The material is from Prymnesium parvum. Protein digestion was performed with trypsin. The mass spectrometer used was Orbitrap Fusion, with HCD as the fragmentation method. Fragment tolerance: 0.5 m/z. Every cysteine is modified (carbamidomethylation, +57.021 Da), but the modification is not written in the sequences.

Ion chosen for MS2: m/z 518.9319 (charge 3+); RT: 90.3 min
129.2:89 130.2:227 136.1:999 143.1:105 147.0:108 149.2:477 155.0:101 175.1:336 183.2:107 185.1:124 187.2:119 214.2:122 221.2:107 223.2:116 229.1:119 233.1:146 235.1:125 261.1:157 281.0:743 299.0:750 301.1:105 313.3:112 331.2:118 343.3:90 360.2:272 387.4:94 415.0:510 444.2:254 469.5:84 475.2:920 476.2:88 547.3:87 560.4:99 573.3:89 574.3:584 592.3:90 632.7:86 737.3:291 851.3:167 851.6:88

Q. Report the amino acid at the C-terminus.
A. Arginine [R].

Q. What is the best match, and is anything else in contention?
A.
1) TTQLFINYVDNAR (secure, 99%)

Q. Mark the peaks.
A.
  136.1 immonium Y
  475.2 y4
  574.3 y5
  175.1 y1
  737.3 y6
  360.2 y3
  444.2 b4
  851.3 y7
  185.1 b2-H2O
  229.1 y2-NH3
  331.2 b3
  573.3 b5-H2O
  476.2 y4 isotope
  547.3 y9-H2O 2+

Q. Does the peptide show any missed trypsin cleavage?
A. The peptide contains none.